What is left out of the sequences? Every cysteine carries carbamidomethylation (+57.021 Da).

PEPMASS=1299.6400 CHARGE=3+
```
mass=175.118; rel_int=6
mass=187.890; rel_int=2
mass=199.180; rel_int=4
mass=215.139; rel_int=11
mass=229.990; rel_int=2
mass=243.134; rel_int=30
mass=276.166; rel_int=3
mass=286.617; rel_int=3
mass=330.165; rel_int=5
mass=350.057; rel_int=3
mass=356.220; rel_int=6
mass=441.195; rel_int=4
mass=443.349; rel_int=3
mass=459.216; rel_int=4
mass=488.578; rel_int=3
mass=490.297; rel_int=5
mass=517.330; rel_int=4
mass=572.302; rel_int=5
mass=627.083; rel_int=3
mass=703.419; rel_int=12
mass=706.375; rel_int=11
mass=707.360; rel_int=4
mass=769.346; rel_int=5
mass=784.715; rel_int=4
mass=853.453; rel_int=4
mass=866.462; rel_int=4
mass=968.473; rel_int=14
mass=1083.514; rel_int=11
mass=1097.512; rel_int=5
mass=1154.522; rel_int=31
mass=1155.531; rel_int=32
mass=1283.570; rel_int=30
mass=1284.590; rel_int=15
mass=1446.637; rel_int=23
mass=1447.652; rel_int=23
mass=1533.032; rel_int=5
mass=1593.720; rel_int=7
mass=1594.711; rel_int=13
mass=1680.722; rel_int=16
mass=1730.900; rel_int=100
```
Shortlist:
- (+42.01)-VEKAKRALSSQHQARIEIESFYEGEDFSETLTR	90%
Formula: C169H266N48O58
Calculated mass: 3895.9341 Da
Error: -9.2 ppm
Backbone bonds with an ion: 12 of 32
Species: Homo sapiens
Stretches of unproven order: V1-E19, S28-E29, T30-L31
Annotated peaks:
175.118 → y1+
243.134 → a2+
276.166 → y2+
330.165 → internal IES
356.220 → internal IEI
490.297 → y4+
706.375 → y6+
853.453 → y7+
968.473 → y8+
1097.512 → y9+
1154.522 → y10+
1155.531 → y10+ M+1
1283.570 → y11+
1446.637 → y12+
1447.652 → y12+ M+1
1593.720 → y13+
1594.711 → y13+ M+1
1680.722 → y14+

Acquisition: The sample under study is from Homo sapiens. Tandem mass spectra were obtained by HCD.